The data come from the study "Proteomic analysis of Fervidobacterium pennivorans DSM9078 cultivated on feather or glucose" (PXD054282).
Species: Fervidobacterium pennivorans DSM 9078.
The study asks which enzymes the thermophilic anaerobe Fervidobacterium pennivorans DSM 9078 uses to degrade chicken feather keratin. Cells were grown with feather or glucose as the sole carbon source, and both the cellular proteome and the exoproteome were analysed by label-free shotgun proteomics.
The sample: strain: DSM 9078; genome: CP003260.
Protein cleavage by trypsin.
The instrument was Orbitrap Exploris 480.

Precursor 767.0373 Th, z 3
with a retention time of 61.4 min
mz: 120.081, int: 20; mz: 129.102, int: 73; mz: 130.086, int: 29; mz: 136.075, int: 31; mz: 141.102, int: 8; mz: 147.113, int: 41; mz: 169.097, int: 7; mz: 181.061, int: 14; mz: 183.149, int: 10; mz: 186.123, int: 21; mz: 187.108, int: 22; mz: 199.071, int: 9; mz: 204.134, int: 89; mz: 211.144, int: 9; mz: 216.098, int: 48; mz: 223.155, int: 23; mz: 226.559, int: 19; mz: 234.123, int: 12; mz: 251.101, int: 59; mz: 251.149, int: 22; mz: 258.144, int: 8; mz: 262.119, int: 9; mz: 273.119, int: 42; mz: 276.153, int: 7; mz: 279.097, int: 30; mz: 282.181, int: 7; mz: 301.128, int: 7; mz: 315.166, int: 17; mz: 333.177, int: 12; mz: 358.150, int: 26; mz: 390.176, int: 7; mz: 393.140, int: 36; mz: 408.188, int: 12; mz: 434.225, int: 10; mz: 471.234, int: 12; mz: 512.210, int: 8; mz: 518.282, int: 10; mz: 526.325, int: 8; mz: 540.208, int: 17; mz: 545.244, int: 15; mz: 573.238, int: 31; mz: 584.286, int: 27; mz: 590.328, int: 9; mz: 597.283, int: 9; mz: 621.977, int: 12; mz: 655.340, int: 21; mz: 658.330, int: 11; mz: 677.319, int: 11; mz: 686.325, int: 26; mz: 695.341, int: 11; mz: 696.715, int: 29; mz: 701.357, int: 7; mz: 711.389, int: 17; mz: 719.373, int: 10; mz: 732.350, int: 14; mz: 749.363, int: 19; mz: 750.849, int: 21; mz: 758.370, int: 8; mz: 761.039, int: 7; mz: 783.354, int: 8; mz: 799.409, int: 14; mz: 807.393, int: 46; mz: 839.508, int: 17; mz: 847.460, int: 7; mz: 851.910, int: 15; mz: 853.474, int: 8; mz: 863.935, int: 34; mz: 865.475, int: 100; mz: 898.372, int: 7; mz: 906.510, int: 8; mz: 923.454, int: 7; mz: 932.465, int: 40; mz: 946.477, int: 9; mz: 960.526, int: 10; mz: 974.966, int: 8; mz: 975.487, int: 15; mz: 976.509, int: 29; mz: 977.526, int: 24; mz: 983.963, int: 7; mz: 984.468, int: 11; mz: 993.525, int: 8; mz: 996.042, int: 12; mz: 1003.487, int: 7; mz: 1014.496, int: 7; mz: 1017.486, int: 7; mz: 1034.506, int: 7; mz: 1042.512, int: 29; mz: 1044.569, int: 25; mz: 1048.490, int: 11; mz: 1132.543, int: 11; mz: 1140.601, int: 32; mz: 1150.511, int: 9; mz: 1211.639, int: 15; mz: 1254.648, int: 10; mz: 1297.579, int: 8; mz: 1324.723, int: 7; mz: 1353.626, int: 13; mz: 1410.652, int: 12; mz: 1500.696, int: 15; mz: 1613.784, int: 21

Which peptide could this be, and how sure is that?
SQGYHILFGELRDGEYTEGK
Estimated confidence: high
Runners-up: none found

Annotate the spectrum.
204.134	y(2)
129.102	y(1)-H2O
216.098	b(2)
807.393	y(14)++
273.119	b(3)
147.113	y(1)
932.465	y(16)++
863.935	y(15)++
573.238	b(5)
136.075	imm. Y
130.086	y(1)-NH3
1042.512	y(18)++
584.286	y(10)++
358.150	internal GYH
686.325	b(6)
223.155	internal HI-CO
187.108	y(2)-NH3
251.149	internal HI
1613.784	y(14)
750.849	y(13)++
186.123	y(2)-H2O
120.081	imm. F
315.166	y(3)-H2O
545.244	a(5)
1500.696	y(13)
851.910	b(15)++
799.409	b(7)
1353.626	y(12)
333.177	y(3)
471.234	internal GYHI
984.468	b(17)++ isotope
1048.490	b(18)++
677.319	y(12)++
695.341	y(18)+++
658.330	a(6)
1132.543	b(10)
434.225	y(4)
199.071	b(2)-NH3
597.283	y(5)
946.477	b(8)
783.354	y(7)
974.966	b(17)-H2O++
983.963	b(17)++
923.454	y(16)-H2O++
898.372	y(8)
301.128	internal YH
761.039	prec-H2O+++